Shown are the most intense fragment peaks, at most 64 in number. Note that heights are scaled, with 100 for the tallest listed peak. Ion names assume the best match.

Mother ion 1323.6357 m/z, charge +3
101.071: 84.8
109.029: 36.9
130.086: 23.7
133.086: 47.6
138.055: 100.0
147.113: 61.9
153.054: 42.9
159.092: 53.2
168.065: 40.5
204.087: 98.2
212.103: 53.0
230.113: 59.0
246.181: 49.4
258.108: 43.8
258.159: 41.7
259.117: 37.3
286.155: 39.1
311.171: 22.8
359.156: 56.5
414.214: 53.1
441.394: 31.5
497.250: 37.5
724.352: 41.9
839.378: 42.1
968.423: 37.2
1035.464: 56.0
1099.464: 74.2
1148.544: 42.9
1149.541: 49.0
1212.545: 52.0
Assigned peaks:
Q immonium 101.071
y1-NH3 130.086
y1 147.113
W immonium 159.092
internal QT-H2O 212.103
internal QT 230.113
y2 246.181
internal QE 258.108
a2 258.159
b2 286.155
internal TQE 359.156
b3 414.214
b4-H2O 497.250
y6 724.352
y7 839.378
y8 968.423
y9-CH4SO 1035.464
y9 1099.464
y10-CH4SO 1148.544
y10-CH4SO iso1 1149.541
y10 1212.545
Candidates, best first:
1. WVQTLSDQVQEELQSSQVTQELTVLMEDTM[Oxidation]TEVK (confidence 90%)
Mass error: -1.7 ppm; Bonds covered: 9 of 33; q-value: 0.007; Neutral mass: 3967.885 Da

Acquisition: The biological material was derived from Rattus norvegicus. Experimental condition: method: nanoLC-MS/MS, data-dependent acquisition, label-free. Protease for the digest: trypsin.